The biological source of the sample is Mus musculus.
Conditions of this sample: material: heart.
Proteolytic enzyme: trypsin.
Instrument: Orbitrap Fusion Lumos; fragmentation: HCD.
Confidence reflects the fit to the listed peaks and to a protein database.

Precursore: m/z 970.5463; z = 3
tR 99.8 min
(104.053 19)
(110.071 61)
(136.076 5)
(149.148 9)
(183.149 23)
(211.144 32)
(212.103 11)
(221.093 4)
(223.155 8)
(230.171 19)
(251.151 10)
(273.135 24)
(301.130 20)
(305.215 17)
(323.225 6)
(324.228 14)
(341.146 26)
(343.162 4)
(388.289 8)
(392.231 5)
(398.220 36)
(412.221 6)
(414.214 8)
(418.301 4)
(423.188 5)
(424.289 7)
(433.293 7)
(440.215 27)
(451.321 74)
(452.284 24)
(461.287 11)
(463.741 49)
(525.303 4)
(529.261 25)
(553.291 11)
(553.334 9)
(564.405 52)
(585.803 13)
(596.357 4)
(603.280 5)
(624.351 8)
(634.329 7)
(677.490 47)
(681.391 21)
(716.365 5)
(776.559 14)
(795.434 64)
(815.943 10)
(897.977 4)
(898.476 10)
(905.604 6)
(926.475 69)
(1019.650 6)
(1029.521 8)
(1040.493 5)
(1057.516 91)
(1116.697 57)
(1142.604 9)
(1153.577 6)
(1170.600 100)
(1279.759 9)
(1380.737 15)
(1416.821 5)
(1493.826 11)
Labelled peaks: y(1) +K(tmtpro) 451.321; y(2) +I 564.405; y(3) +I 677.490; y(4) +V 776.559; y(5) +E 905.604; y(6) +N 1019.650; y(7) +P 1116.697; y(8) +Y 1279.759; y(9) +H 1416.821; b(1) +(tmtpro)-F 452.284; b(2) +T 553.334; b(3) +Q 681.391; b(4) +N 795.434; b(5) +M 926.475; b(6) +M 1057.516; b(7) +L 1170.600; b(9) +PI 1380.737; b(10) +I 1493.826; b(11)^2+ +H 815.943; b(6)-17 1040.493; b(7)-17 1153.577; a(1) 424.289; a(5) 898.476; a(6) 1029.521; a(7) 1142.604; internal LP-28 183.149; internal LP 211.144; internal PN 212.103; internal IH-28 223.155; internal IH 251.151; internal HY-28 273.135; internal HY 301.130; internal LPI 324.228; internal PNE 341.146; internal NEV 343.162; internal IHY 414.214; internal PNEV 440.215; internal PIIH 461.287; internal PIIHY 624.351; immonium M 104.053; immonium H 110.071; immonium Y 136.076; tag ion 305.215
ID: (tmtpro)-FTQNMMLPIIHYPNEVIIK(tmtpro) - almost certain
PTMs: a TMTpro tag on the N-terminus and a TMTpro tag on K19
Chemical formula: C123[13C]14H219N27[15N]4O33S2
Matched intensity: 82%
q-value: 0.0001
From protein: NAD(P)H oxidoreductase RTN4IP1, mitochondrial (Rtn4ip1, Q924D0)
Location: 59-77
Organism: Mus musculus
Neutral mass: 2908.617 Da
Order not fixed by the main ion series: P8-I9